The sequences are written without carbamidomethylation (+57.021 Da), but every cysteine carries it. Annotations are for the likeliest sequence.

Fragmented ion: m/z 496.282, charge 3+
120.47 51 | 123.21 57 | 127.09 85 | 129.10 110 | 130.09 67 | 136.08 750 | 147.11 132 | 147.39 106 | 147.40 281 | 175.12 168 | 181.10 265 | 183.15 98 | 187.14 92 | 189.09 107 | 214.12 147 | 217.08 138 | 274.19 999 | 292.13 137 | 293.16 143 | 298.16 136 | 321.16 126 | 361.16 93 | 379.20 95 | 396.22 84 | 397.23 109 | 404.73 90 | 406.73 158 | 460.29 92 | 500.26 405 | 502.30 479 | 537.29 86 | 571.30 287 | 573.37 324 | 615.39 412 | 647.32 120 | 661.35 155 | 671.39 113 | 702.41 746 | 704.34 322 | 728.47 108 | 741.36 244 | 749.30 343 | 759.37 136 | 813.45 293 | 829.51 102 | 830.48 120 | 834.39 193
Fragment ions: 175.12 [y_1 +R], 274.19 [y_2 +V], 502.30 [y_4 +ID], 615.39 [y_5 +I], 728.47 [y_6 +L], 829.51 [y_7 +T], 500.26 [b_5], 571.30 [b_6 +A], 759.37 [b_8 +ST], 321.16 [b_7-NH3^2+], 741.36 [b_8-H2O]
Best candidate: RAASNASTLIIDVR (99%)
Modified residues: none
Elemental formula: C62H111N21O21
Backbone bonds with an ion: 8 of 13
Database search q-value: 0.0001
Source protein: Thiosulfate sulfurtransferase, mitochondrial (LOC113500775, A0A7E5W9V7)
Measured neutral mass: 1485.824 Da

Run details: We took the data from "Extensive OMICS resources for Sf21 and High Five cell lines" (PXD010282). The study covers Spodoptera frugiperda and Trichoplusia ni. The digesting enzyme was trypsin. Where isotope peaks gave a fragment's charge, it was converted to its singly charged m/z.